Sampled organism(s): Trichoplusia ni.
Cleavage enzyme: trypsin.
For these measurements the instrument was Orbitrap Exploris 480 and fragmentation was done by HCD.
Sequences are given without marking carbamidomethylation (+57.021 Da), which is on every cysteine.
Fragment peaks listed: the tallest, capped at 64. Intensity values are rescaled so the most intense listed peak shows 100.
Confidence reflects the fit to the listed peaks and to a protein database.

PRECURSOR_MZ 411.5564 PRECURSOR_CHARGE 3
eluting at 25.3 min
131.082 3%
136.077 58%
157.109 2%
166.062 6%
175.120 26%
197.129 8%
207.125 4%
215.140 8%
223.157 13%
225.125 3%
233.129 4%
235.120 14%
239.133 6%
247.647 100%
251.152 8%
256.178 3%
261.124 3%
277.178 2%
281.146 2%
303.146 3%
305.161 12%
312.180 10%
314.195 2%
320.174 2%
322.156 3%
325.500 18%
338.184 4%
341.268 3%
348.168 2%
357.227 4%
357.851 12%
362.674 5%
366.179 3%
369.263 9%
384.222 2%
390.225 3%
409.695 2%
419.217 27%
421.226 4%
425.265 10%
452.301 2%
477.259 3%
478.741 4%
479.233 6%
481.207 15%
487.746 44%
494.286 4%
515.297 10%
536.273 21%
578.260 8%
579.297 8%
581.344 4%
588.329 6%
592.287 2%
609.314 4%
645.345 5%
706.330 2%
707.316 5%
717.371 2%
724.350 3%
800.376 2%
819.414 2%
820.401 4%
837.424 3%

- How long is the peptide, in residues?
  The peptide is 9 residues long.

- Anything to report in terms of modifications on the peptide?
  Yes, the peptide bears oxidation on M4.

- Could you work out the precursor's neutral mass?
  The neutral mass is 1231.647 Da, from (m/z − 1.00728) × 3.

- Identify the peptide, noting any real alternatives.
  #1 RVLM(ox)EYIHR (confident)

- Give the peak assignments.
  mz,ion
136.08,Imm-Y
175.12,y1
425.27,y3
312.18,y2
369.26,b3
588.33,y4
645.35,b5
581.34,b5-64
390.23,precursor-64^3
341.27,a3
256.18,b2
717.37,y5
157.11,y1-18
452.30,b4-64